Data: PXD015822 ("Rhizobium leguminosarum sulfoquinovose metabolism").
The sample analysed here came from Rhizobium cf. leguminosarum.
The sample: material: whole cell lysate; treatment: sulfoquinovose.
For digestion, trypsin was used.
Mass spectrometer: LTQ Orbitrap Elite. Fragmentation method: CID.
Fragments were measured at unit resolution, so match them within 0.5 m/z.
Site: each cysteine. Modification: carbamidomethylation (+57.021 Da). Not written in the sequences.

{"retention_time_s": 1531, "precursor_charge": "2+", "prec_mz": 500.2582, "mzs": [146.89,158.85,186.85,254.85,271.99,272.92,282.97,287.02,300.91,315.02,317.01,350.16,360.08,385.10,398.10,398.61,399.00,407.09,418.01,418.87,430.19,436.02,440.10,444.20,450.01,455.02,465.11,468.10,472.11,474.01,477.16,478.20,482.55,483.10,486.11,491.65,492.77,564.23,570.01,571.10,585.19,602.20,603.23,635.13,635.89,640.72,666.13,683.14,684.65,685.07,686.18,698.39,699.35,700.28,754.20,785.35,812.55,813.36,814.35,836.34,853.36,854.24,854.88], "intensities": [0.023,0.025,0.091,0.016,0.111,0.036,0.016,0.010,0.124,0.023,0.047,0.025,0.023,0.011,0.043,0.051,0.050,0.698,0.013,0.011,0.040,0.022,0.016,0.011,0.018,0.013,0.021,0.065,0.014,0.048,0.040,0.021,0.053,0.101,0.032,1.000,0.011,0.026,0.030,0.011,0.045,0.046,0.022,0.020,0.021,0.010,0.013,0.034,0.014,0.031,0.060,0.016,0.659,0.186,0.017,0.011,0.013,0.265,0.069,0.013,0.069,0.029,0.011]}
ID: GENPGDIAVK
Confidence: confident, 99%
PTMs: none | Molecular formula: C42H70N12O16 | Precursor error: -1.4 ppm | Explained intensity: 55% | Neutral mass: 998.502 Da | Residues whose order the peaks leave open: G1-E2, G5-D6, A8-V9
Marked peaks:
- 146.89: y1
- 317.01: y3
- 430.19: y4
- 602.20: y6
- 699.35: y7
- 350.16: y7++
- 813.36: y8
- 407.09: y8++
- 186.85: b2
- 300.91: b3
- 398.10: b4
- 570.01: b6
- 683.14: b7
- 853.36: b9
- 585.19: y6-NH3
- 158.85: a2
- 571.10: b6 13C
- 603.23: y6 13C
- 700.28: y7 13C
- 814.35: y8 13C
- 854.24: b9 13C